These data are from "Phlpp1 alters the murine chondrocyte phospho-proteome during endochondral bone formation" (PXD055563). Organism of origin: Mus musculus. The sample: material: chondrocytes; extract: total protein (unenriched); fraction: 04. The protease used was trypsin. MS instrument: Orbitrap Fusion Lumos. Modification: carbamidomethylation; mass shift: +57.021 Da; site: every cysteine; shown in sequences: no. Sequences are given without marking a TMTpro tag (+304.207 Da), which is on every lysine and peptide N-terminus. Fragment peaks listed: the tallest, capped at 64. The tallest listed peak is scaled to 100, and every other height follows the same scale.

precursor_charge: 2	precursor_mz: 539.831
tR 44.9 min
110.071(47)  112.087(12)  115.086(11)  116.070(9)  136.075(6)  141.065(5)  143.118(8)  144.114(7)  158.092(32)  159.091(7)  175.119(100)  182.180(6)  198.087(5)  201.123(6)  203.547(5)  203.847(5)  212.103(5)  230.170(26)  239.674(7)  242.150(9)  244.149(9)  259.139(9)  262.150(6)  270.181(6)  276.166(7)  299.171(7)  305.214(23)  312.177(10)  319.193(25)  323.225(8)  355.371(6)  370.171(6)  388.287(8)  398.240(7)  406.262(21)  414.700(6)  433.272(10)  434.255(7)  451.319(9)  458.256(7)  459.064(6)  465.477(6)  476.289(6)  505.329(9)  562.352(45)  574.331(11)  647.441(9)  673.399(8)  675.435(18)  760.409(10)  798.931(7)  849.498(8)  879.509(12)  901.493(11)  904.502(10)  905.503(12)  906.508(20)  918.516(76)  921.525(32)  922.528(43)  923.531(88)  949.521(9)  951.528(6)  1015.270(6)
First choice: TVGLQTR (0.98)
PTMs: only the fixed ones
Calculated mass: 1077.6467 Da
Intensity explained: 33%
Backbone bonds with an ion: 6 of 6
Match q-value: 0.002
Protein's organism: Mus musculus
Identified fragments: 112.087 imm R-17, 158.092 y1-17, 175.119 y1, 259.139 y2-17, 270.181 VGL internal, 276.166 y2, 299.171 GLQ internal, 305.214 tag ion, 398.240 VGLQ internal, 406.262 b1, 505.329 b2, 562.352 b3, 574.331 y5, 647.441 a4, 673.399 y6, 675.435 b4